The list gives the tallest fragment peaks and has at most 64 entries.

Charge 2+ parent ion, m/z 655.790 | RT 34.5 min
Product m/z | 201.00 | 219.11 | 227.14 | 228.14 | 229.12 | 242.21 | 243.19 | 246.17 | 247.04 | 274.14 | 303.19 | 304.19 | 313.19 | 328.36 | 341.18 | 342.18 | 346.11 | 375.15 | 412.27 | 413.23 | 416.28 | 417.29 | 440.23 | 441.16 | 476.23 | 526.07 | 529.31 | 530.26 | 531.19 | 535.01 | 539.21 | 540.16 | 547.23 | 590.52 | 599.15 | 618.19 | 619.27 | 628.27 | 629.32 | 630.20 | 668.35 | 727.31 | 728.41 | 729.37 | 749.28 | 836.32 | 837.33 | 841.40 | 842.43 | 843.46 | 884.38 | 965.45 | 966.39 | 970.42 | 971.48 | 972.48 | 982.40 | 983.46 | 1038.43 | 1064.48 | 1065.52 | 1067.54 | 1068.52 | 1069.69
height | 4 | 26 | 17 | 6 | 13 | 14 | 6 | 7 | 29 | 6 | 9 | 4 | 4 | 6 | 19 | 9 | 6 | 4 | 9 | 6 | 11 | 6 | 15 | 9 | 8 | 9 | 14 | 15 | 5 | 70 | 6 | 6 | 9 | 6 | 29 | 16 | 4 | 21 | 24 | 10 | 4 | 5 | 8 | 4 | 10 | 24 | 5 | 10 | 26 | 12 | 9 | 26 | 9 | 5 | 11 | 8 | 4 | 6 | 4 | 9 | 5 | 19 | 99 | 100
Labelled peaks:
375.15: y3 +AER
476.23: y4 +T
547.23: y5 +A
618.19: y6 +A
749.28: y7 +M
836.32: y8 +S
965.45: y9 +E
1064.48: y10 +V
247.04: b2 +DM
346.11: b3 +V
529.31: y5-H2O
530.26: y5-NH3
229.12: b2-H2O
219.11: a2
531.19: y5-NH3 M+1
619.27: y6 M+1
837.33: y8 M+1
966.39: y9 M+1
1065.52: y10 M+1
Proposed peptide: DMVESMAATAER
Probability: 99%
Chemical formula: C51H87N15O21S2 | Calculated mass: 1309.5642 Da | Cleavages seen: 8 of 11 | Organism: Bacillus subtilis | Observed mass: 1309.565 Da | Residues the ladder does not order: D1-M2, A10-R12

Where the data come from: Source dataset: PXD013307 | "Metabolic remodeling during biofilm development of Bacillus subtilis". Biological source: Bacillus subtilis subsp. subtilis NCIB 3610 = ATCC 6051 = DSM 10. Experimental condition: strain: NCIB 3610; material: pellicle biofilm cells; time: 32 h. Cleaved with trypsin. The technique used to fragment the peptides was HCD. MS2 resolution: low (0.5 m/z tolerance).